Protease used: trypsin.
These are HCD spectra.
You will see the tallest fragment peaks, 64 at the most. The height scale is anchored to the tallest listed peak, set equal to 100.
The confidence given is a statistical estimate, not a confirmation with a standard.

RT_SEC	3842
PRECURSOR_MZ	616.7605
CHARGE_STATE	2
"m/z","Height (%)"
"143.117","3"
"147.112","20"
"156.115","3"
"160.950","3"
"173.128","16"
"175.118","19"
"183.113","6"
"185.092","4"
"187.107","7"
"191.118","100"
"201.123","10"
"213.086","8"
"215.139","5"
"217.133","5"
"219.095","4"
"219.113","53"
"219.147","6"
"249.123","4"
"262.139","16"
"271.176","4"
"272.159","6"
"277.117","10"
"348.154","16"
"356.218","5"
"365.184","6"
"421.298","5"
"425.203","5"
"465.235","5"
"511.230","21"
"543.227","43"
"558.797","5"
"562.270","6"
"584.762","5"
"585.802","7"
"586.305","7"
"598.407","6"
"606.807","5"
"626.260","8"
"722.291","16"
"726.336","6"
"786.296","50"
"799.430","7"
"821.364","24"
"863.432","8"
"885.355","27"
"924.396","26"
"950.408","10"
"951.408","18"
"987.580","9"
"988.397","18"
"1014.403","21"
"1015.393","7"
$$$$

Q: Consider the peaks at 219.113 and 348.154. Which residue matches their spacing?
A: Measured gap 129.041 versus residue mass 129.043: a match to glutamate (E).

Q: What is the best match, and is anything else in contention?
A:
1) AFEVC[Carbamidomethyl]NM[Oxidation]SMK [95%]

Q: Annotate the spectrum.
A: a2 (191.118); b2 (219.113); y6 (786.296); y7 (885.355); y7-CH4SO (821.364); y8 (1014.403); y1 (147.112); y6-CH4SO (722.291); b3 (348.154); y8-CH4SO (950.408); internal FE (277.117); y5 (626.260); y3 (365.184); parent-CH4SO++ (584.762); internal FE-CO (249.123)

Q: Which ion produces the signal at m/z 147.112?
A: m/z 147.112 is labelled y1, which refers to the last residue (K), charge 1+.

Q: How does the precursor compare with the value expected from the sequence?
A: Error in ppm: +2.3 (calculated m/z 616.7591).

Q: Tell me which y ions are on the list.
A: y1, y3, y5, y6, y7 and y8.